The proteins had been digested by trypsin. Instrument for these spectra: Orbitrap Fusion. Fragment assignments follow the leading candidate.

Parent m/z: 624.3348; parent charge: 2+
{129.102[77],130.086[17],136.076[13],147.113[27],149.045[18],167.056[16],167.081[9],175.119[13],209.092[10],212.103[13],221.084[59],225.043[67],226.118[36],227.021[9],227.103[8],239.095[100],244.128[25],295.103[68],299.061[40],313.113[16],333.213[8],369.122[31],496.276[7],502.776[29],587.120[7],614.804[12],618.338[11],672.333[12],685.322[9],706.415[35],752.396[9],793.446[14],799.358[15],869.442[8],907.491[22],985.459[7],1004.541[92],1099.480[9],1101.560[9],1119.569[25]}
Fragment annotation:
  129.102 y1-H2O
  130.086 y1-NH3
  136.076 imm(Y)
  147.113 y1
  226.118 b2-H2O
  227.103 b2-NH3
  244.128 b2
  333.213 y3
  496.276 y4
  502.776 y9++
  672.333 internal PNSPLY
  706.415 y6
  752.396 b7
  793.446 y7
  907.491 y8
  985.459 b9-NH3
  1004.541 y9
  1101.560 b10
  1119.569 y10
Candidate peptides:
1. KDPNSPLYSVK (very high)
PTMs: none | Molecular formula: C56H90N14O18 | Monoisotopic mass: 1246.6558 Da | Precursor mass error: -0.6 ppm | Bond coverage: 8 of 10 | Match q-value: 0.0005 | Observed mass: 1246.655 Da | Order not shown by the fragments: P6-L7, S9-V10